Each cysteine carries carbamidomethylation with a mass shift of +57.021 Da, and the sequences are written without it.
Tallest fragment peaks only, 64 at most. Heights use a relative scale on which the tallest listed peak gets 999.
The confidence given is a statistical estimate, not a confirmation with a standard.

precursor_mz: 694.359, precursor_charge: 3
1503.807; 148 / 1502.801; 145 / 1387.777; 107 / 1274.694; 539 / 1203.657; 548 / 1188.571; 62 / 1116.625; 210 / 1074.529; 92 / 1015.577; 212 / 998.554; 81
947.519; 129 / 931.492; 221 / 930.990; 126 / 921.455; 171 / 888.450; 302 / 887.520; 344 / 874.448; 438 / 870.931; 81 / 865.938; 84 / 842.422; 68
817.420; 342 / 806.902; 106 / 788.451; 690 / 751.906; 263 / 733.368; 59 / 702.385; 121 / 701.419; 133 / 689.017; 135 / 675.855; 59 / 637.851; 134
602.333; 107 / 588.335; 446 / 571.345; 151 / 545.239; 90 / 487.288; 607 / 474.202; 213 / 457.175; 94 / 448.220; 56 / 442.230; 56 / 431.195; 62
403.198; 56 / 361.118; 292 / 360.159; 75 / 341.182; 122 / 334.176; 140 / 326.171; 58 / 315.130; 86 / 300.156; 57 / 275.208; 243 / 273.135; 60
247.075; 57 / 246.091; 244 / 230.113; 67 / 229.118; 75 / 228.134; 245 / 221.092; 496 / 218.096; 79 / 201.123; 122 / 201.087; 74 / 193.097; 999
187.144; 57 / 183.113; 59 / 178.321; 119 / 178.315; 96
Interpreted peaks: a2 (193.097) | y7 (788.451) | y4 (487.288) | y11 (1203.657) | y12 (1274.694) | b2 (221.092) | y5 (588.335) | y16^2 (874.448) | y8 (887.520) | y15^2 (817.420) | internal-NMD (361.118) | y14^2 (751.906) | internal-IN (228.134) | internal-NM (246.091) | y2 (275.208) | y17^2 isotope (931.492) | internal-INMD (474.202) | y9 (1015.577) | y10 (1116.625) | y14 isotope (1503.807) | y14 (1502.801) | b3 (334.176) | y12^2 (637.851) | y6 (701.419) | y17^2 (930.990) | internal-SI (201.123) | internal-PDK (341.182) | y13 (1387.777) | y11^2 (602.333) | y16-17^2 (865.938) | y9-17 (998.554) | internal-NM-28 (218.096) | internal-MDI (360.159) | internal-DI (229.118) | internal-TQ (230.113) | b4-17 (431.195) | internal-SI-18 (183.113) | internal-MD (247.075) | internal-DIA (300.156) | internal-TPDK (442.230) | b4 (448.220)
Sequence: GYINMDIASTQVSITPDKK (99%)
Monoisotopic mass: 2080.0511 Da; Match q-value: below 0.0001
Probably co-isolated: AENWADMPIDVK/2 at m/z 694.83, with b2 (201.087) | b3 (315.130) | y5 (571.345) | y6 (702.385) | y8 (888.450) | y9 (1074.529) | y10 (1188.571)

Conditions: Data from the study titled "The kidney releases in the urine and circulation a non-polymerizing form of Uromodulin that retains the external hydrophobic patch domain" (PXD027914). Recorded for this sample: organism: Homo sapiens; method: Orbitrap Fusion Lumos, trypsin digest, EThcD. The digestion used trypsin. MS2 fragmentation method: HCD.